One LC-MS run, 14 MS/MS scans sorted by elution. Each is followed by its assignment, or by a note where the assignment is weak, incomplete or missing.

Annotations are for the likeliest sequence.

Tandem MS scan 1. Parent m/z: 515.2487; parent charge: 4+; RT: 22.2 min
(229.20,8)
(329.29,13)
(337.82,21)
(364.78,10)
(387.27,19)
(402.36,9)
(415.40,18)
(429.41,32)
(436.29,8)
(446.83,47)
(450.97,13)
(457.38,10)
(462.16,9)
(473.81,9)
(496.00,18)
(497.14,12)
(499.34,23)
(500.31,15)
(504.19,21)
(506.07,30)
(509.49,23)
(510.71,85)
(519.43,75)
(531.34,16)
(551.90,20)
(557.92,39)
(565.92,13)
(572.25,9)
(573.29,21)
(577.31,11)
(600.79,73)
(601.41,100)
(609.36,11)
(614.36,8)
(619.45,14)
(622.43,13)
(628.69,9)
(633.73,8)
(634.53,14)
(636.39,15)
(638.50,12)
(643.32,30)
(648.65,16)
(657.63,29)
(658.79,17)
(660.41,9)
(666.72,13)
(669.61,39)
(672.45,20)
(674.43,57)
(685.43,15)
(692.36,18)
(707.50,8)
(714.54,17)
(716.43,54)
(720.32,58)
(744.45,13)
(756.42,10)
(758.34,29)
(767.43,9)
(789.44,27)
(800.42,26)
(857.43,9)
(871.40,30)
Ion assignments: b3 at 387.27; b7 2+ at 429.41; y12 3+ at 446.83; y9 2+ at 450.97; y4 at 462.16; y5 or y10 2+ at 519.43; y15 3+ at 557.92; b5 at 573.29; y11 2+ at 600.79; b10 2+ at 657.63; y12 2+ at 669.61; b6 at 720.32; y8 at 744.45; b7 at 857.43
Potential peptides: {"RDDEGFHYHRPGAGSVTR at M+1": "99%"}
Formula: C87H129N31O28; Cleavages seen: 7 of 17

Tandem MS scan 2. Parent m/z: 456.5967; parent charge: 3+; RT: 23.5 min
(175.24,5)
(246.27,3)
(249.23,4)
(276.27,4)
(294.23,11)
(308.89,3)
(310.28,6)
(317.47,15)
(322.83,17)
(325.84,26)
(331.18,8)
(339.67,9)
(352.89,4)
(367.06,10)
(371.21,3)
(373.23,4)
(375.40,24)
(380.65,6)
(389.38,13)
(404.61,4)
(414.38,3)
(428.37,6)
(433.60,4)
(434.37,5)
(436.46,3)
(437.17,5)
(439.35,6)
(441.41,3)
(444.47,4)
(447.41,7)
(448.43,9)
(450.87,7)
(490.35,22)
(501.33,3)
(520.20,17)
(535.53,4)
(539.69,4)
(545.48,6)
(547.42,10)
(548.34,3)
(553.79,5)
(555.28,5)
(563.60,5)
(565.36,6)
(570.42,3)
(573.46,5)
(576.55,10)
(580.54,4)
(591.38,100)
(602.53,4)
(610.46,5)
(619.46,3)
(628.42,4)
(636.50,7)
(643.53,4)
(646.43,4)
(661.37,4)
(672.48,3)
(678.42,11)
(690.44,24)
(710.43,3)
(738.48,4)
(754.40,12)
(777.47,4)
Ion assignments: y1 at 175.24; y2 at 276.27; b5 2+ at 339.67; y3 or b6 2+ at 389.38; b3 at 437.17; y4 at 490.35; b4 at 565.36; y5 at 591.38; b5 at 678.42; y6 at 690.44; b6 at 777.47
Potential peptides: {"[+57.0215]-KHNQLVTTITR": "40%", "KH[+57.0215]NQLVTTITR": "30%"}
Localization is not certain.

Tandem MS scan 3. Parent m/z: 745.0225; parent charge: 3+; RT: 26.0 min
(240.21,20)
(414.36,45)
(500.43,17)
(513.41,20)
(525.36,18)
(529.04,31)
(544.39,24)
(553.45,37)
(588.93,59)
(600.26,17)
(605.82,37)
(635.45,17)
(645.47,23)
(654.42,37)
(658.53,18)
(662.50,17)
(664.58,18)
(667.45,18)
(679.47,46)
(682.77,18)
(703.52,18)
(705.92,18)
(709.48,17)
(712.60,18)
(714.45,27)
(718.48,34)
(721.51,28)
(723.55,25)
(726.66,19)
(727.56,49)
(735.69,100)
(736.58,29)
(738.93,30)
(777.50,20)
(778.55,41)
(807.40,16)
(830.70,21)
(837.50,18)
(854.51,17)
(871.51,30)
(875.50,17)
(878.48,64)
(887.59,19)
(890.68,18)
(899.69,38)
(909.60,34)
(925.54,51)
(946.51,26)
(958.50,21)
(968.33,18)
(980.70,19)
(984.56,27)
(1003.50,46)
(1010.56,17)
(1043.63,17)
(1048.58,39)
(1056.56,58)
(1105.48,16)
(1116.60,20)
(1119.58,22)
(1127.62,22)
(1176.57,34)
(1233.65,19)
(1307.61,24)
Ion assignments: y4 at 414.36; y5-NH3 or y14 3+ at 525.36; y9 2+ at 529.04; b10-H2O 2+ or a5 at 544.39; b10 2+ at 553.45; b11 2+ at 588.93; y16 3+ at 600.26; b12-H2O 2+ at 645.47; b12 2+ at 654.42; b18 3+ at 658.53; y6 at 679.47; p-H2O 3+ at 738.93; b14 2+ at 777.50; y7 at 778.55; b8 at 875.50; y16-H2O 2+ at 890.68; y16 2+ at 899.69; y8 at 925.54; b17 2+ or b9-H2O at 958.50; y17 2+ at 968.33; b19 2+ at 1043.63; y9 at 1056.56; b10 at 1105.48; y10 at 1127.62; b11 at 1176.57; b12 at 1307.61
Potential peptides: {"APEHHSESTEAMFVHQPGLK at M+1": "99%"}
Formula: C97H146N28O31S; Cleavages seen: 11 of 19

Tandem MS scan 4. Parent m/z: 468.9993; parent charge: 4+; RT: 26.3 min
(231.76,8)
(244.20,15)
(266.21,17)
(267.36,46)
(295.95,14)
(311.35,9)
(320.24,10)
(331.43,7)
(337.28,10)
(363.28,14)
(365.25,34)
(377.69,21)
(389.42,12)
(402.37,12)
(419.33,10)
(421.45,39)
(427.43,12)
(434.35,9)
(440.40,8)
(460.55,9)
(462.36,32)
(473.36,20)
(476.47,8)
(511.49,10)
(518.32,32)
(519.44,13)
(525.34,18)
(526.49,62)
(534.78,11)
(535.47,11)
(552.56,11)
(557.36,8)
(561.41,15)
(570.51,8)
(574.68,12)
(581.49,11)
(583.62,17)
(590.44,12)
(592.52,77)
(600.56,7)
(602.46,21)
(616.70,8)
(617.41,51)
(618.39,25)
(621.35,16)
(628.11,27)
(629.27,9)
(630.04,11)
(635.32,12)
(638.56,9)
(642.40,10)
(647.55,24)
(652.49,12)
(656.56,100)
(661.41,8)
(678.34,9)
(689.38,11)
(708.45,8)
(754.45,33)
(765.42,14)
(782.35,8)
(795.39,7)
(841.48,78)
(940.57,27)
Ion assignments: b5 2+ at 231.76; b3 at 266.21; a4 at 337.28; b4 at 365.25; y7 2+ at 421.45; b5 at 462.36; y4 at 518.32; y4 isotope at 519.44; y9 2+ at 534.78; b6 at 561.41; a7 at 590.44; y10 2+ at 592.52; y5 at 617.41; y11 2+ at 628.11; y12 2+ at 656.56; a8 at 661.41; b8 at 689.38; y6 at 754.45; y7 at 841.48; y8 at 940.57
Potential peptides: {"AGHVPVGADQVSHVEITR at M+1": "99%"}
Formula: C80H130N26O26; Cleavages seen: 12 of 17

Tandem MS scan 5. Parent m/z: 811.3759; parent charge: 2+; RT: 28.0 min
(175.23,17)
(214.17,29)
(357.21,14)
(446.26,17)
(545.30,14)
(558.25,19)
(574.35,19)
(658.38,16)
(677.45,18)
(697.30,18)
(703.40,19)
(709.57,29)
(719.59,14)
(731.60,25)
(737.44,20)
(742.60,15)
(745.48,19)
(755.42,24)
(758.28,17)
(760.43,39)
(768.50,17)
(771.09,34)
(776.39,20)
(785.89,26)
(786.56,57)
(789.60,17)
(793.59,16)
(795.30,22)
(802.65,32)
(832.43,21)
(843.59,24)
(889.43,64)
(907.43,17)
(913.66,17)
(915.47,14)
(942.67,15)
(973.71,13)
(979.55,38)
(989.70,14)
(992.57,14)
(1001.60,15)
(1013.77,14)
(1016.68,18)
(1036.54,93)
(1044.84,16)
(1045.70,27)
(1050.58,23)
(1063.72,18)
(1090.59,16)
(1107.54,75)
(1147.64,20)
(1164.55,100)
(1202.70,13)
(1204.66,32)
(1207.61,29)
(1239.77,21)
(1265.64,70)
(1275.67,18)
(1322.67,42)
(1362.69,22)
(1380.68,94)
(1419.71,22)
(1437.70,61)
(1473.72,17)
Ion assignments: y1 at 175.23; b4 at 357.21; y4 at 446.26; y5 at 574.35; y13 2+ at 719.59; y6 at 760.43; p-H2O 2+ at 802.65; y7 at 889.43; y8 at 1036.54; y9 at 1107.54; y10 at 1164.55; y11 at 1265.64; y12 at 1322.67; y13-H2O or a14 at 1419.71; y13 at 1437.70
Potential peptides: {"AIDGTGAFEE[+57.0215]QGVDR": "50%", "AIDGTGAFE[+57.0215]EQGVDR": "15%"}
Localization is not certain.

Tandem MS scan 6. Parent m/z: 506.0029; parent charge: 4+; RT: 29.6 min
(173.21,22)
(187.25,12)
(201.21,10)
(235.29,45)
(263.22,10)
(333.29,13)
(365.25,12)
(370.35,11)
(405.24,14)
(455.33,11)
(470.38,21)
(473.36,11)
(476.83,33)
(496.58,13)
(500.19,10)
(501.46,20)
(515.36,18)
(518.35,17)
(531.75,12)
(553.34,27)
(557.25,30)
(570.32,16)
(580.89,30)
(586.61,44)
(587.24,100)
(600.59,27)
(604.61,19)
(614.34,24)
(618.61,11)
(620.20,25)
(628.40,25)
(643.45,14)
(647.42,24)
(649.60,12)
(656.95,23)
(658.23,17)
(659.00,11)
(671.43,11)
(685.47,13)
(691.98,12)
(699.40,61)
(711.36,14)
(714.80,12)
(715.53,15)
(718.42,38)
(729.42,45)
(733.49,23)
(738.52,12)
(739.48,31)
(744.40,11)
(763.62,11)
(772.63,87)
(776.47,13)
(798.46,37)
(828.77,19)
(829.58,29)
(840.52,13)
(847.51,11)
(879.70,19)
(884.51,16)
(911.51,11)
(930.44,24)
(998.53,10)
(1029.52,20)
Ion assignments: a2 at 235.29; b2 at 263.22; y3 at 333.29; y7 2+ at 365.25; y4 at 470.38; p-H2O 4+ at 501.46; y5 at 557.25; y6 at 628.40; y7-H2O at 711.36; y12 2+ at 714.80; y7 at 729.42; y13 2+ at 772.63; y15 2+ at 879.70
Potential peptides: {"YVTLDEREWVTASHGTR at M+1": "99%"}
Formula: C88H134N26O29; Cleavages seen: 8 of 16

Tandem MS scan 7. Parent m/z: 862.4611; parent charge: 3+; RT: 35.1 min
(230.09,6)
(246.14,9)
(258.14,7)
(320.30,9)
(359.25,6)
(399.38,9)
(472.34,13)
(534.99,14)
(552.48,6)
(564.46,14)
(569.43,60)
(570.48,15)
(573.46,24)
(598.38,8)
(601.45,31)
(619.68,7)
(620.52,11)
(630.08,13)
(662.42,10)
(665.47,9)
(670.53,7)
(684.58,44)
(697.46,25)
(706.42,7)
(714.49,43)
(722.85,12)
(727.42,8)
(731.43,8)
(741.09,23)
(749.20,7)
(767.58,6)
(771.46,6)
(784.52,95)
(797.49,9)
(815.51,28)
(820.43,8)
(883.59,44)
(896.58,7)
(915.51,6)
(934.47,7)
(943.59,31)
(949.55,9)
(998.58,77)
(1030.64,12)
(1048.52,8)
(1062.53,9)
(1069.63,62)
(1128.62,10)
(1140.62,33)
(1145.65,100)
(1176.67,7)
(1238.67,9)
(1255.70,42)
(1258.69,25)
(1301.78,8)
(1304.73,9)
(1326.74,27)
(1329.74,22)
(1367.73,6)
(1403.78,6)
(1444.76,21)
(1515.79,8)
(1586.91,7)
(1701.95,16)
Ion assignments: a2 at 230.09; y2 at 246.14; b2 at 258.14; b7-H2O 2+ at 399.38; y4 or b4 at 472.34; y5-NH3 at 552.48; b10-H2O 2+ at 564.46; y5 at 569.43; y5 isotope at 570.48; b10 2+ or a5 at 573.46; b5 at 601.45; b11 2+ at 630.08; b12 2+ at 665.47; y6 at 697.46; b6 at 714.49; b13 2+ at 722.85; y7-NH3 at 767.58; y7 at 784.52; b7-H2O at 797.49; b7 at 815.51; y8 at 883.59; a8 at 915.51; b8 at 943.59; y9 at 998.58; b9 at 1030.64; y10 at 1069.63; b10-NH3 at 1128.62; y11 at 1140.62; b10 at 1145.65; y12-NH3 at 1238.67; y12 at 1255.70; b11 at 1258.69; a12 at 1301.78; y13 at 1326.74; b12 at 1329.74; b13 at 1444.76; b14 at 1515.79; b15 at 1586.91; b16 at 1701.95
Potential peptides: {"RTTLELTQSDLADAADVSQPLIAR at M+1": "99%"}
Formula: C109H186N32O40; Cleavages seen: 17 of 23

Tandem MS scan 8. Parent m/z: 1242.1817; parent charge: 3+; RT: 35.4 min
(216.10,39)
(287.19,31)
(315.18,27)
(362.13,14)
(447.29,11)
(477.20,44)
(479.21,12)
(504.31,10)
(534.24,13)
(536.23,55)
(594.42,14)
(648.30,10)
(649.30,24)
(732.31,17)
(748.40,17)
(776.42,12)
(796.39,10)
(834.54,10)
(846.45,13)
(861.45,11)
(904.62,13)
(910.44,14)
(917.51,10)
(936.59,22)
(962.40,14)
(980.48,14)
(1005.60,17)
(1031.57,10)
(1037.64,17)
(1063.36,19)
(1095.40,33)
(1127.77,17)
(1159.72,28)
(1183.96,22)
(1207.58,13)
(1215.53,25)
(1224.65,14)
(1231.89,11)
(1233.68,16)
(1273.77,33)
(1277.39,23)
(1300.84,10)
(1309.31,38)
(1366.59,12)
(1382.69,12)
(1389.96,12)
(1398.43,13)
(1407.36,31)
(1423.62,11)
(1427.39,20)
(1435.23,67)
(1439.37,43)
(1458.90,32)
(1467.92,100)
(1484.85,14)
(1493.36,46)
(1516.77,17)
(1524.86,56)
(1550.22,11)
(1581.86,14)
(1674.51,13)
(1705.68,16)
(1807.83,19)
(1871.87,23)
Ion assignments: b3 at 216.10; a4 at 287.19; b4 at 315.18; y4 at 479.21; y5 at 536.23; a7 or y12 2+ at 648.30; y6 at 649.30; y7 at 796.39; y15 2+ at 834.54; y8 at 910.44; y17 2+ at 936.59; y19 2+ at 1037.64; y10 at 1095.40; y21 2+ at 1159.72; b23 2+ at 1215.53; y11 at 1224.65; y23 2+ at 1273.77; y24 2+ at 1309.31; y13 at 1382.69; y26 2+ at 1439.37; y27 2+ at 1467.92; y28 2+ at 1524.86; y29 2+ at 1581.86; y31 2+ at 1705.68; y17 at 1871.87
Potential peptides: {"SAGVPC[+47.9847]LDGPYADIEDSDGFRESAENANM[+15.9949]IGC[+57.0215]DGK": "85%"}
Formula: C150H230N42O63S3; Cleavages seen: 21 of 34

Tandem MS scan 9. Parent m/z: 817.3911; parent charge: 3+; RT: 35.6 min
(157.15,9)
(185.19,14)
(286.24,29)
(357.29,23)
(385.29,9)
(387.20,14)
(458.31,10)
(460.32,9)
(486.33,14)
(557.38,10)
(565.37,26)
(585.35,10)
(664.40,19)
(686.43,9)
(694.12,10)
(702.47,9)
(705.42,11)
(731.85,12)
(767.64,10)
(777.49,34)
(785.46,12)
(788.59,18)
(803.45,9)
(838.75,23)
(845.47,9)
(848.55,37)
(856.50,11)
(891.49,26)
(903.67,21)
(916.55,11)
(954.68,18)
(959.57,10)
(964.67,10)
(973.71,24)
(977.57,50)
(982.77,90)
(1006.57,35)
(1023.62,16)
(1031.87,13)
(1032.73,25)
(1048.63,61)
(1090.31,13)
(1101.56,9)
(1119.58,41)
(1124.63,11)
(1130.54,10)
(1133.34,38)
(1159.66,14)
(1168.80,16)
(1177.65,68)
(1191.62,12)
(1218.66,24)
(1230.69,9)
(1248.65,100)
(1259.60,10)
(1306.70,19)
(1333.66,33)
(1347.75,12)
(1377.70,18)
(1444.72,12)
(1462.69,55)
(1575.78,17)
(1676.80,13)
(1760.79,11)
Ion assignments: a2 at 157.15; b2 at 185.19; b4 at 387.20; a5 at 458.31; b5 at 486.33; y6 at 705.42; y13 2+ at 731.85; y14 2+ at 788.59; y7-NH3 at 803.45; b9-H2O at 856.50; y8 at 891.49; y16 2+ at 903.67; a10 at 959.57; y18-H2O 2+ at 973.71; y18 2+ at 982.77; y9 at 1006.57; y19 2+ at 1031.87; y10-H2O at 1101.56; y10 at 1119.58; y21 2+ at 1133.34; y22-H2O 2+ at 1159.66; y22 2+ at 1168.80; y11 at 1218.66; y12 at 1333.66; y13-H2O at 1444.72; y13 at 1462.69; y14 at 1575.78; y15 at 1676.80
Potential peptides: {"LASDVGTETLEDVIDADRETDGK at M+1": "99%"}
Formula: C100H165N27O44; Cleavages seen: 14 of 22

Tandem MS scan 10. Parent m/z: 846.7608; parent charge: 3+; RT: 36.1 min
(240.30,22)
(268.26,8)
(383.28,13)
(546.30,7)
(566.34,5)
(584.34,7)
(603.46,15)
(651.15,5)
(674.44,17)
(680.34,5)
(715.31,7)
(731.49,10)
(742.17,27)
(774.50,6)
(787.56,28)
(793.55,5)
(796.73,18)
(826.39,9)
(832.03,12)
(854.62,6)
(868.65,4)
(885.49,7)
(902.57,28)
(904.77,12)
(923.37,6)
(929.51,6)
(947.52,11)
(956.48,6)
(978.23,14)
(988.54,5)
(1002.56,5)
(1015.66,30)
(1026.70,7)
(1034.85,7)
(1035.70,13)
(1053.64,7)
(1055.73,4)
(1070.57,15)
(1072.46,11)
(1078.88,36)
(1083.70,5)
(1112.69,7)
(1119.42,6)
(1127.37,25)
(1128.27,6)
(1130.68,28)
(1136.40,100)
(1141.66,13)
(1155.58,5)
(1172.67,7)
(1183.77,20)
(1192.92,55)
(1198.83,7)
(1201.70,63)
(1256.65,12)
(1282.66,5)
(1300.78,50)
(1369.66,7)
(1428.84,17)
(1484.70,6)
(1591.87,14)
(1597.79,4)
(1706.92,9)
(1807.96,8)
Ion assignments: a2 at 240.30; b2 at 268.26; b3 at 383.28; y4 at 546.30; b5-H2O at 566.34; b5 at 584.34; y5 at 603.46; y12 2+ at 651.15; y6 at 674.44; y13 2+ at 715.31; b6 at 731.49; y7 at 787.56; y14 2+ at 796.73; y8-NH3 at 885.49; y8 at 902.57; y16 2+ at 904.77; b8-H2O at 929.51; b8 at 947.52; y17 2+ at 978.23; y9 at 1015.66; y19 2+ at 1078.88; y10-H2O at 1112.69; y20-H2O 2+ at 1127.37; y10 at 1130.68; y20 2+ at 1136.40; y21-H2O 2+ or y11-H2O at 1183.77; y21 2+ at 1192.92; y11 at 1201.70; y12 at 1300.78; y13 at 1428.84; y14 at 1591.87; y15 at 1706.92; y16 at 1807.96
Potential peptides: {"[+57.0215]-PLDSNFTDYKVADIDLAGWGRK": "85%"}
Formula: C114H172N30O36; Cleavages seen: 17 of 21

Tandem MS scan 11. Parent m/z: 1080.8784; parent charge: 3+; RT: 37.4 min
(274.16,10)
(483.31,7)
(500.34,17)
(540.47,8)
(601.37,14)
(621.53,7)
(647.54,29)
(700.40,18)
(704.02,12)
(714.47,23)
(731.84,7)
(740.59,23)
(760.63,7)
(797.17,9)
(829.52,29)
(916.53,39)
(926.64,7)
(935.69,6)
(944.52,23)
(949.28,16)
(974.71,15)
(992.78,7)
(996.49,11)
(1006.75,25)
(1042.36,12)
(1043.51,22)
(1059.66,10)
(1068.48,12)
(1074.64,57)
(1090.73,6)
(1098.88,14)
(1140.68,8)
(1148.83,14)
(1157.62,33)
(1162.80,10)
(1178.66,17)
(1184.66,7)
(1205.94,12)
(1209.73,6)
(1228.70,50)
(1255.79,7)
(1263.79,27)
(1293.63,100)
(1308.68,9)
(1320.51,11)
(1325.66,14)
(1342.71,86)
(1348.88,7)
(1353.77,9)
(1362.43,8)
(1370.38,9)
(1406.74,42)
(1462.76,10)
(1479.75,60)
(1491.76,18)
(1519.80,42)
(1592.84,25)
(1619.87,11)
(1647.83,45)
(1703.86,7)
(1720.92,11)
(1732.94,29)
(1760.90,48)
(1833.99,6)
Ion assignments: y2 at 274.16; y4-NH3 at 483.31; y4 at 500.34; b9 2+ at 540.47; y5 at 601.37; b11 2+ at 647.54; b6 at 700.40; b12 2+ at 704.02; y6 at 714.47; y13 2+ at 740.59; b13 2+ at 760.63; y14 2+ at 797.17; y7 at 829.52; b8 at 916.53; y8-H2O at 926.64; y8 at 944.52; b17 2+ at 1006.75; b18 2+ at 1042.36; y9 at 1043.51; p-H2O 3+ at 1074.64; b20 2+ at 1148.83; y10 at 1157.62; y20 2+ at 1162.80; b10 at 1178.66; y11 at 1228.70; b22 2+ at 1263.79; b11 at 1293.63; b23 2+ at 1320.51; y12-NH3 at 1325.66; y12 at 1342.71; b12 at 1406.74; y25 2+ or y13-NH3 at 1462.76; y13 at 1479.75; a13 at 1491.76; b13 at 1519.80; y14 at 1592.84; b14 at 1647.83; y15-NH3 at 1703.86; y15 at 1720.92; b15 at 1760.90; y16 at 1833.99
Potential peptides: {"SLDRLDTDYVDLLQLHNANVDDITPEVR at M+1": "99%"}
Formula: C139H223N39O50; Cleavages seen: 19 of 27

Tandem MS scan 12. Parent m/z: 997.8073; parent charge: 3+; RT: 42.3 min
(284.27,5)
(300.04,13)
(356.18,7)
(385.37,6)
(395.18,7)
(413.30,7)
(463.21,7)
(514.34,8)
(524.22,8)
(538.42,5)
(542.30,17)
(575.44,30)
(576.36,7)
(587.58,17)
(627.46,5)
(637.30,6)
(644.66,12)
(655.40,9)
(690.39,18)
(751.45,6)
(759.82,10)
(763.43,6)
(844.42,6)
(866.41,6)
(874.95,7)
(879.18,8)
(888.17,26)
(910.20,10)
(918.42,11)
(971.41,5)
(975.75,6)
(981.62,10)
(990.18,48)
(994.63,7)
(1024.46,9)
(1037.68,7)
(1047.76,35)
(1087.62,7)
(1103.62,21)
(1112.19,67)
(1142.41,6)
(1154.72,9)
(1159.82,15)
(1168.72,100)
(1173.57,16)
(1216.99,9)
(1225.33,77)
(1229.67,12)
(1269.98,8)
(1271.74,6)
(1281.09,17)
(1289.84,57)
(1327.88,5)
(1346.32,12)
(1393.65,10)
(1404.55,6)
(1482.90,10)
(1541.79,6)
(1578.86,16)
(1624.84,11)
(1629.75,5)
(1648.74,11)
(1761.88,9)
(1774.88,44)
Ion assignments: b3 at 300.04; b4-H2O at 395.18; b4 at 413.30; a5 at 514.34; b5-H2O at 524.22; b5 at 542.30; y5 at 575.44; y5 isotope at 576.36; y10 2+ at 587.58; a6 at 627.46; b6-H2O at 637.30; b6 at 655.40; y6 at 690.39; y13 2+ at 759.82; y16 2+ at 910.20; y8 at 918.42; y17 2+ at 990.18; b9-H2O at 994.63; y18 2+ at 1047.76; y19 2+ at 1112.19; y20-H2O 2+ or y20-NH3 2+ at 1159.82; y20 2+ at 1168.72; y10 at 1173.57; y21 2+ at 1225.33; y11-NH3 at 1271.74; y22 2+ at 1289.84; y23 2+ at 1346.32; y24-H2O 2+ at 1393.65; y14-NH3 at 1629.75
Potential peptides: {"EGLLEIIEDC[+57.0215]ATENDDVRLDDVGFPR at M+1": "95%"}
Formula: C126H200N34O48S; Cleavages seen: 13 of 25

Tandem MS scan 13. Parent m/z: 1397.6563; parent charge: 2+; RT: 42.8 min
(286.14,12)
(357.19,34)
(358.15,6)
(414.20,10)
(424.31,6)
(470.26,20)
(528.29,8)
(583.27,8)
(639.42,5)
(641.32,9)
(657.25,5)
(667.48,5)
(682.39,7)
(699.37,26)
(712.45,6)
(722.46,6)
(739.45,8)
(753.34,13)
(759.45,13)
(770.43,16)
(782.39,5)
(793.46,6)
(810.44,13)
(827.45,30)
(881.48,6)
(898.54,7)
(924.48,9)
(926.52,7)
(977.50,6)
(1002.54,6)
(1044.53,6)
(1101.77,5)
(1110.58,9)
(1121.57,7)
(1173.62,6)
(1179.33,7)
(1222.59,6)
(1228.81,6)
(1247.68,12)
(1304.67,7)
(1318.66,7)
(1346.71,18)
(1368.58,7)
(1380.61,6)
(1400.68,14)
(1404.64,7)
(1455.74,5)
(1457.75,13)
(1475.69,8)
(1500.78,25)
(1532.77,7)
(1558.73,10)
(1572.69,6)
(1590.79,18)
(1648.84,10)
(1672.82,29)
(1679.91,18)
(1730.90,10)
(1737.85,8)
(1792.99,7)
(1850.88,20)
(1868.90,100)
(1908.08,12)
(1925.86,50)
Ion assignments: b2 at 286.14; b3 at 357.19; b3 isotope at 358.15; b4 at 470.26; b6-NH3 at 682.39; b6 at 699.37; b7-NH3 at 753.34; y6 at 759.45; b7 at 770.43; b8-NH3 at 810.44; b8 at 827.45; a9 at 898.54; b9 at 926.52; y9 at 1044.53; y10 at 1173.62; b15-NH3 at 1475.69; y13 at 1500.78; y15 at 1672.82; y17-H2O at 1850.88; y17 at 1868.90
Potential peptides: {"[+57.0215]-IDALNDAGVPVGDTPEEVADHVEDFL": "65%", "ID[+57.0215]ALNDAGVPVGDTPEEVADHVEDFL": "10%"}
Localization is not certain.

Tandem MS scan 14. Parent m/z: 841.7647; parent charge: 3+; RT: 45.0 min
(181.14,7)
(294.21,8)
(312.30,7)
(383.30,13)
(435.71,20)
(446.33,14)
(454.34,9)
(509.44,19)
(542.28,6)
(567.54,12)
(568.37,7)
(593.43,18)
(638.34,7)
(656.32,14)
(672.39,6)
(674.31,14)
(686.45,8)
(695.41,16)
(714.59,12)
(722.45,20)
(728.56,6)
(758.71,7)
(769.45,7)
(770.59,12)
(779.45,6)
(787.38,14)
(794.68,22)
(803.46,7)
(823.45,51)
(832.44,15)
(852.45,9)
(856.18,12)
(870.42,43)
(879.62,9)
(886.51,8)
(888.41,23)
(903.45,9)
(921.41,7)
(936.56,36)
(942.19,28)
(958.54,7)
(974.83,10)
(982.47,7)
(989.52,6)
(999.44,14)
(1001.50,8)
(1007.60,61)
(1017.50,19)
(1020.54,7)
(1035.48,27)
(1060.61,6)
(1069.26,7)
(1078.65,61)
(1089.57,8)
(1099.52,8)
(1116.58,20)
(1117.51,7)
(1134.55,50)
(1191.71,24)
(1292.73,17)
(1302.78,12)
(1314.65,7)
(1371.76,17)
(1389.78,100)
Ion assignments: none
Potential peptides: unknown

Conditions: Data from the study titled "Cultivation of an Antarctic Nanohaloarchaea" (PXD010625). Experimental condition: run type: fraction series; organism: Candidatus Nanohaloarchaeum antarcticus with Halorubrum lacusprofundi (enrichment co-culture); material: cells (whole cell protein extract); extract: SDS-PAGE gel slice, in-gel trypsin digest; fraction: gel slice below 52 kDa. Peptides were generated by digestion with trypsin. Spectra were acquired on Orbitrap Fusion Lumos. Fragments were measured at unit resolution, so match them within 0.5 m/z.